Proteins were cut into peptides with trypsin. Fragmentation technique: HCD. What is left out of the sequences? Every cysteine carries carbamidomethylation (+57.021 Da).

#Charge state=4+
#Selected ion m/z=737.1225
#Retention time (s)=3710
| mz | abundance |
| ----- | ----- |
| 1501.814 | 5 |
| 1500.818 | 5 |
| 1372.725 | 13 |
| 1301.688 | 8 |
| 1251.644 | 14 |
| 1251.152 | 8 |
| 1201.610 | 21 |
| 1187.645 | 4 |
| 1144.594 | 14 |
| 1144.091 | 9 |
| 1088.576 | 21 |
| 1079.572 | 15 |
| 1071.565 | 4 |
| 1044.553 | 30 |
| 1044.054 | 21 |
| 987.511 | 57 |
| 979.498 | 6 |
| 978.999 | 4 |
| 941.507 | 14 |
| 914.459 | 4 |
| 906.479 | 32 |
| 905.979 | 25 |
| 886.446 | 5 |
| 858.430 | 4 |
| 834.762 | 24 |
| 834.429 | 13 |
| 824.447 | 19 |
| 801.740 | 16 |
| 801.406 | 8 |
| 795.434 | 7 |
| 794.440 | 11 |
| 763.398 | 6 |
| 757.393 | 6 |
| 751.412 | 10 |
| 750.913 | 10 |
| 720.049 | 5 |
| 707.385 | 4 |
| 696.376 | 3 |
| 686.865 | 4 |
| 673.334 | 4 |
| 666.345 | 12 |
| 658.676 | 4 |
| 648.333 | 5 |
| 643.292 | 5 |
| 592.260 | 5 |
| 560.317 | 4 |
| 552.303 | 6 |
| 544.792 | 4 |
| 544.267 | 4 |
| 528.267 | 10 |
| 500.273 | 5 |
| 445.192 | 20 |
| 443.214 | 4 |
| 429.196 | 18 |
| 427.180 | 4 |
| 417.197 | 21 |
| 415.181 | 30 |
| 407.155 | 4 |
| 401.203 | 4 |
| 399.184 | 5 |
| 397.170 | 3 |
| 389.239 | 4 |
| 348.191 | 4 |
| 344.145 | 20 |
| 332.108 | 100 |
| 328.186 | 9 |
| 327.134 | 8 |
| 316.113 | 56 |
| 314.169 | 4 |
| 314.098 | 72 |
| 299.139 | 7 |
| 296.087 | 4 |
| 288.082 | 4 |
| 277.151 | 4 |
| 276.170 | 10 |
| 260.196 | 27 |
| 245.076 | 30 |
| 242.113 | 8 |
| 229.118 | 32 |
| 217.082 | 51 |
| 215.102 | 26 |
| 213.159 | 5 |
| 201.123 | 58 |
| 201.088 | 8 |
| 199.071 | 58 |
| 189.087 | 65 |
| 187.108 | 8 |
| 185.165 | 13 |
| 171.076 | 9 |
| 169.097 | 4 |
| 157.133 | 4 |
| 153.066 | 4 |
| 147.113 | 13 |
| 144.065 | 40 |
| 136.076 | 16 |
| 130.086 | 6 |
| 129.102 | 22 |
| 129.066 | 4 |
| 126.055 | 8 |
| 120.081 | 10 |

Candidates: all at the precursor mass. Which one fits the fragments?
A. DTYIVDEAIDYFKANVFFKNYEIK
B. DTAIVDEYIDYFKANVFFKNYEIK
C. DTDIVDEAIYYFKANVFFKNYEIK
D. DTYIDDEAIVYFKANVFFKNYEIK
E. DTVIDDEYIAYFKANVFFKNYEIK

Selected: C, DTDIVDEAIYYFKANVFFKNYEIK.

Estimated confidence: firm
Fragment assignments: 120.081: imm F, 129.102: y1-18, 130.086: y1-17, 136.076: imm Y, 147.113: y1, 185.165: int(IV-28), 187.108: int(VD-28), 189.087: a2, 199.071: b2-18, 201.088: int(EA), 201.123: int(DI-28), 213.159: int(IV), 215.102: int(VD), 217.082: b2, 229.118: int(DI), 245.076: int(DE), 260.196: y2, 276.170: int(FK), 299.139: int(YY-28), 314.098: b3-18, 314.169: int(EAI), 316.113: int(DEA), 327.134: int(YY), 328.186: int(DIV), 332.108: b3, 344.145: int(VDE), 348.191: int(AIY), 389.239: y3, 407.155: int(NYE), 415.181: int(VDEA), 417.197: a4, 427.180: b4-18, 429.196: int(DEAI), 443.214: int(DIVD), 445.192: b4, 544.267: b5, 544.792: y8^2, 552.303: y4, 648.333: y5-18, 658.676: y15^3, 666.345: y5, 686.865: y11^2, 696.376: y16^3, 720.049: y17^3, 750.913: y12^2, 751.412: y12^2 iso1, 794.440: y6, 801.406: y19^3, 801.740: y19^3 iso1, 824.447: y13^2, 834.429: y20^3, 834.762: y20^3 iso1, 905.979: y14^2, 906.479: y14^2 iso1, 941.507: y7, 978.999: y15-17^2, 979.498: y15-17^2 iso1, 987.511: y15^2, 1044.054: y16^2, 1044.553: y16^2 iso1, 1079.572: y17^2, 1088.576: y8, 1144.091: y18^2, 1144.594: y18^2 iso1, 1187.645: y9, 1201.610: y19^2, 1301.688: y10, 1372.725: y11, 1500.818: y12, 1501.814: y12 iso1